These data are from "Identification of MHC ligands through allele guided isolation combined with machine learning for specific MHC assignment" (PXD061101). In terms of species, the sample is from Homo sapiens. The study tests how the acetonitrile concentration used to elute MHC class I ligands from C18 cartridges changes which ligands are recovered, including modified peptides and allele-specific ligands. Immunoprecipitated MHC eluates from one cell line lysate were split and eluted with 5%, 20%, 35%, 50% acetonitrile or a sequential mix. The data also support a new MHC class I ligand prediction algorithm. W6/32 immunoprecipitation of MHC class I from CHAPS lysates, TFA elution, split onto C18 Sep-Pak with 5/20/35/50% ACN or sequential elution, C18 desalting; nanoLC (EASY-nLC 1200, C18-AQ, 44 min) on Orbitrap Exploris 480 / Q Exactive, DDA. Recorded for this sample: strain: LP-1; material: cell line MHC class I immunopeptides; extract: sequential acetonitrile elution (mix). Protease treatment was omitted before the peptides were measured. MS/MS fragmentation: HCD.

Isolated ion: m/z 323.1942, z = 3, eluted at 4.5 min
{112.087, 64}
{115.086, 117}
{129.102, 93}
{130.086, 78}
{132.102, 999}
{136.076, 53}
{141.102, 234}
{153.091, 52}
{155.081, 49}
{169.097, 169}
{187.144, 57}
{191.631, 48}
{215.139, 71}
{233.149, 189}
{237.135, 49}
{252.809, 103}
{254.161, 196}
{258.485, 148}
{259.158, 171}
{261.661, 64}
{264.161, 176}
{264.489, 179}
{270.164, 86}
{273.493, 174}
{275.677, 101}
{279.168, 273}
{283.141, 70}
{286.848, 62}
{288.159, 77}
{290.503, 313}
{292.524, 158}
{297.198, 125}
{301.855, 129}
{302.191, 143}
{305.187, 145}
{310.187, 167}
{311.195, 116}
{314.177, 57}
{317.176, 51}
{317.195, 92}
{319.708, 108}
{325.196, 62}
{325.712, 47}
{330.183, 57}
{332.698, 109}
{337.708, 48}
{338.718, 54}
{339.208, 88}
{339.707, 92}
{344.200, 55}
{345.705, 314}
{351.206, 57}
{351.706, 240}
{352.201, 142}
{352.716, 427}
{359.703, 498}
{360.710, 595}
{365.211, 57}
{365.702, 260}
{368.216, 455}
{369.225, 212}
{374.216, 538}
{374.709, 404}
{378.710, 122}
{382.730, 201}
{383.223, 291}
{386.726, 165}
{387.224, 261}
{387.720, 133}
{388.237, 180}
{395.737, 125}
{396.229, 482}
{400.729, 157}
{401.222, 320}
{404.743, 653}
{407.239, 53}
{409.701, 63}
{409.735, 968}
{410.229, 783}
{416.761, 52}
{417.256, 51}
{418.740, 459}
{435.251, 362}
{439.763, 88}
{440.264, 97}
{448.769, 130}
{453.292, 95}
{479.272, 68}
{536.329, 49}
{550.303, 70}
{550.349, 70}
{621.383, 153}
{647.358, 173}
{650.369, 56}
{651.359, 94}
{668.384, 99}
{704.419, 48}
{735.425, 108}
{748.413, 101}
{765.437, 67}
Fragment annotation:
m/z 132.102: y1 +L
m/z 233.149: y2 +T
m/z 448.769: y8++
m/z 169.097: b2 +AP
m/z 325.196: b3 +R
m/z 453.292: b4 +K
m/z 550.349: b5 +P
m/z 275.677: b5++
m/z 621.383: b6 +A
m/z 311.195: b6++
m/z 735.425: b7 +N
m/z 368.216: b7++
m/z 418.740: b8++ +T
m/z 215.139: y2-H2O
m/z 439.763: y8-H2O++
m/z 302.191: b6-H2O++
m/z 359.703: b7-NH3++
m/z 409.735: b8-H2O++
m/z 410.229: b8-NH3++
m/z 141.102: a2
m/z 283.141: PAN internal
m/z 112.087: Imm-R-NH3
m/z 440.264: y8-H2O++ M+1
Top candidate: APRKPANTL
Assignment confidence: very strong
Elemental formula: C42H74N14O12
Bonds covered: 8 of 8
Source protein: ATPase MORC2 (MORC2, Q9Y6X9)
Protein's organism: Homo sapiens
Order not shown by the fragments: none